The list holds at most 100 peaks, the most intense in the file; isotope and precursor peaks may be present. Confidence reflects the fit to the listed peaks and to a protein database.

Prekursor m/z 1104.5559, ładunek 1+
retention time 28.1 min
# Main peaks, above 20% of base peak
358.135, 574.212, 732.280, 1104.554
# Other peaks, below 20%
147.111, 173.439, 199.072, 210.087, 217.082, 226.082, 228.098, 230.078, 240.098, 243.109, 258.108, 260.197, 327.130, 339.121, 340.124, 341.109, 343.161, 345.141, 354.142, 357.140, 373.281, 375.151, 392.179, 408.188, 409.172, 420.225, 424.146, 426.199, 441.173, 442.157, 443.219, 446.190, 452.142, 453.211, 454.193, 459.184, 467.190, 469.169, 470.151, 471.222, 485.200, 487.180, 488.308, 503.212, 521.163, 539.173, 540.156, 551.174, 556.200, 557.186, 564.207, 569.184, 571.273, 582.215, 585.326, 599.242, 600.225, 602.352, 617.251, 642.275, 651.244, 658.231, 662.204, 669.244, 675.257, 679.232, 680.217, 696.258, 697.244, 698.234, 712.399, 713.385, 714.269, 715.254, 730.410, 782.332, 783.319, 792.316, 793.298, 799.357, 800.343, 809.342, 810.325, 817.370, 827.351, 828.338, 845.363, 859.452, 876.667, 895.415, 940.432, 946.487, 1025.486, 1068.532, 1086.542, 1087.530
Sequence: GTSEQNDILK
ID confidence: 0.99
Molecular formula: C45H77N13O19
Monoisotopic mass: 1103.5459 Da
Matched intensity: 55%
Cleavages seen: 8 of 9
Source protein: Protein PRRC2C (PRRC2C, Q9Y520)
Protein positions: 206-215
Residues whose order the peaks leave open: G1-T2
Fragment annotation: 147.111 = y1 +K, 260.197 = y2 +L, 373.281 = y3 +I, 488.308 = y4 +D, 602.352 = y5 +N, 730.410 = y6 +Q, 859.452 = y7 +E, 946.487 = y8 +S, 375.151 = b4, 503.212 = b5 +Q, 617.251 = b6 +N, 732.280 = b7 +D, 845.363 = b8 +I, 585.326 = y5-NH3, 712.399 = y6-H2O, 713.385 = y6-NH3, 485.200 = b5-H2O, 599.242 = b6-H2O, 600.225 = b6-NH3, 714.269 = b7-H2O, 715.254 = b7-NH3, 827.351 = b8-H2O, 828.338 = b8-NH3, 940.432 = b9-H2O, 817.370 = a8, 1086.542 = parent-H2O, 1087.530 = parent-NH3, 1104.554 = parent, 327.130 = internal-SEQ-H2O, 343.161 = internal-NDI, 345.141 = internal-SEQ, 358.135 = internal-QND, 446.190 = internal-TSEQ, 459.184 = internal-SEQN, 471.222 = internal-QNDI, 487.180 = internal-EQND

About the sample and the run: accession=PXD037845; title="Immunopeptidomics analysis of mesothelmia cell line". Sample from Homo sapiens. The workflow contained no protease digestion step. Source instrument: Orbitrap Fusion.